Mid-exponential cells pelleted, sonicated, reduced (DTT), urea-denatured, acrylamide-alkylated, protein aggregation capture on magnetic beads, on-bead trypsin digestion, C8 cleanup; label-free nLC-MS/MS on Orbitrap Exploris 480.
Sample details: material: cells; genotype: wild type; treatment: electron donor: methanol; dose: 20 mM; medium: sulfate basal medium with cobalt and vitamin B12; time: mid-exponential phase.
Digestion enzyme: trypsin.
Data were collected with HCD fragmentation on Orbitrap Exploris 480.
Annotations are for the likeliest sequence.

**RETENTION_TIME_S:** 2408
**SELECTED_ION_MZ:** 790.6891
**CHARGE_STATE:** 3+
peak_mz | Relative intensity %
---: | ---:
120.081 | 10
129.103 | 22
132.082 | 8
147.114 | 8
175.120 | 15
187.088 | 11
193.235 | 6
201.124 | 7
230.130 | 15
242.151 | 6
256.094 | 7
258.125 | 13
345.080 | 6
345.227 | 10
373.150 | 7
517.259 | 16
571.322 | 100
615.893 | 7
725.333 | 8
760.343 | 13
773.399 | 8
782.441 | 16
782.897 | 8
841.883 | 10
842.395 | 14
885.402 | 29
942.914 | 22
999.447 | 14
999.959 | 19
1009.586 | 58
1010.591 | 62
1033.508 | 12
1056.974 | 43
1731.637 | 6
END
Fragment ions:
m/z 175.12: y1 +R
m/z 1033.51: y8
m/z 517.26: y8 2+
m/z 760.34: y12 2+
m/z 841.88: y13 2+ +Y
m/z 885.40: y14 2+ +S
m/z 942.91: y15 2+ +D
m/z 999.45: y16 2+ +L
m/z 1056.97: y17 2+ +D
m/z 258.13: b2 +AW
m/z 373.15: b3 +D
m/z 230.13: a2
Possible identities:
1. AWDLDSYAWNDGAWMEQRR - 90%
Error: +7.2 ppm | Explained intensity: 34% | Backbone bonds with an ion: 8 of 18 | Protein: 1,4-alpha-glucan branching enzyme GlgB (glgB, A0A4V0YQW5) | Precursor neutral mass: 2369.045 Da | Order not fixed by the main ion series: A1-W2, A8-D11, G12-R18